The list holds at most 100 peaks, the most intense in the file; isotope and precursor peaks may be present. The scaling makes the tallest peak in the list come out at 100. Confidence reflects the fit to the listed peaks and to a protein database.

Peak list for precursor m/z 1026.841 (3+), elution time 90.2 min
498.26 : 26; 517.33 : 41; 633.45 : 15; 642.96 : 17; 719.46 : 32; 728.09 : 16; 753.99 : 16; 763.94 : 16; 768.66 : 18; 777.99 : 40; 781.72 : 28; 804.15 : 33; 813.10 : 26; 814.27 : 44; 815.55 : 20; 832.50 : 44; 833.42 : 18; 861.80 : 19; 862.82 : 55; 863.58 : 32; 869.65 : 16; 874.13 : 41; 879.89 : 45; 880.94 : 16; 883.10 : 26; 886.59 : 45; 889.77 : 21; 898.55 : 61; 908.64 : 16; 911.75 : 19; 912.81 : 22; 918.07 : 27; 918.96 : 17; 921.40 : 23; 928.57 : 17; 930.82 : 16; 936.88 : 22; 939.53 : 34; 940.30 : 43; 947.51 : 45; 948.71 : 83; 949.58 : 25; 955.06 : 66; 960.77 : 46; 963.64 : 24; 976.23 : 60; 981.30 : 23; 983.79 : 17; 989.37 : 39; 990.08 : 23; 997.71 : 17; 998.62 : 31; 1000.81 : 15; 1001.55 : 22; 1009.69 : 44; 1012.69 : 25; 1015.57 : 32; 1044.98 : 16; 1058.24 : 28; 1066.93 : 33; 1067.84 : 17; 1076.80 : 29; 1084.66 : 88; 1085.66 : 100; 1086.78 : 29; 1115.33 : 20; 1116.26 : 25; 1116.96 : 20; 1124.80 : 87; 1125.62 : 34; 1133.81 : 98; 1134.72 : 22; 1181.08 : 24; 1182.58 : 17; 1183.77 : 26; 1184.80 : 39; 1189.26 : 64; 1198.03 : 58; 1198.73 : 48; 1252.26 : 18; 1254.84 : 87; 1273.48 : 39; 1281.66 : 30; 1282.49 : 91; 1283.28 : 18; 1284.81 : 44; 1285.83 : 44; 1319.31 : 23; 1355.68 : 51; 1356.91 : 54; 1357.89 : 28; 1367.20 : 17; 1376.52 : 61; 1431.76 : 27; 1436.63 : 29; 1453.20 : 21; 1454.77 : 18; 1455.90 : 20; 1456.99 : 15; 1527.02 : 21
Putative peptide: SLQDKLENSNGEHTAVATVHDISDTIQR
Chance of being right: 0.99
Modifications: none; Calculated mass: 3077.5014 Da; Cleavages seen: 13 of 27; Protein: ATP-dependent Clp protease ATP-binding subunit ClpL (clpL, Q99R88); Residues: 367-394
Ions assigned:
ion	m/z
y(4)	517.33
y(6) +SD	719.46
y(7) +I	832.50
y(8) +D	947.51
y(9) +H	1084.66
y(10) +V	1183.77
y(11) +T	1284.81
y(11)++	642.96
y(12) +A	1355.68
y(13) +V	1454.77
y(13)++	728.09
y(22)++	1198.03
b(8)	928.57
b(9) +S	1015.57
b(15)++	813.10
b(16)++ +V	862.82
b(18)++ +AT	948.71
b(20)++ +VH	1066.93
b(24)++	1281.66
b(27)++ +TIQ	1453.20
y(7)-NH3	815.55
y(15)++ or b(7)	814.27
y(7) isotope	833.42
y(11) isotope	1285.83

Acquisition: Organism(s): Staphylococcus aureus subsp. aureus str. Newman. Peptides were produced with trypsin as the protease. Fragmentation mode: CID. Fragment m/z values are accurate only to about 0.5.